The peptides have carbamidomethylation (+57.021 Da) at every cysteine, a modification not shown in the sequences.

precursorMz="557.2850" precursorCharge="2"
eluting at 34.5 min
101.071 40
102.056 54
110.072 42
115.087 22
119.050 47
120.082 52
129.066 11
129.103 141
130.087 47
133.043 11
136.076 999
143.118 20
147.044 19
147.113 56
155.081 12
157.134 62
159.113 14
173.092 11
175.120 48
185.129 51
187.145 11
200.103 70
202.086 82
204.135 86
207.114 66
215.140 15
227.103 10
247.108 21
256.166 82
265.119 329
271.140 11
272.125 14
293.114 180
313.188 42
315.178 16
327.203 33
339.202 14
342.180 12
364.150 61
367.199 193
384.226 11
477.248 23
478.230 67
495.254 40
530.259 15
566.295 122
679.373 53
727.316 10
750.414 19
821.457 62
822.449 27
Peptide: YEAAIAQYGK
Chance of being right: 0.99
Next best: none close
Formula: C51H76N12O16 | Error: +4.7 ppm | Intensity explained: 83% | Bonds covered: 8 of 9 | Source protein: Glucosamine-6-phosphate deaminase (nagB, A0AA87TEQ3) | Neutral mass: 1112.555 Da
Explained peaks: 101.071 -> imm. Q; 102.056 -> imm. E; 129.103 -> y1-H2O; 130.087 -> y1-NH3; 136.076 -> imm. Y; 147.113 -> y1; 157.134 -> int AI-CO; 185.129 -> int AI; 200.103 -> int AQ; 204.135 -> y2; 256.166 -> int AAI; 265.119 -> a2; 272.125 -> int EAA; 293.114 -> b2; 313.188 -> int IAQ; 327.203 -> int AAIA; 364.150 -> b3; 367.199 -> y3; 384.226 -> int AIAQ; 477.248 -> y4-H2O; 478.230 -> y4-NH3; 495.254 -> y4; 530.259 -> b5-H2O; 566.295 -> y5; 679.373 -> y6; 750.414 -> y7; 821.457 -> y8

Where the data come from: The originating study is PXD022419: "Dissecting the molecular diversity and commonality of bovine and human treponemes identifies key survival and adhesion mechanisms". Conditions of this sample: organism: Treponema sp. T19; material: cell pellet. Digestion was done with trypsin. Note that the instrument was Q Exactive.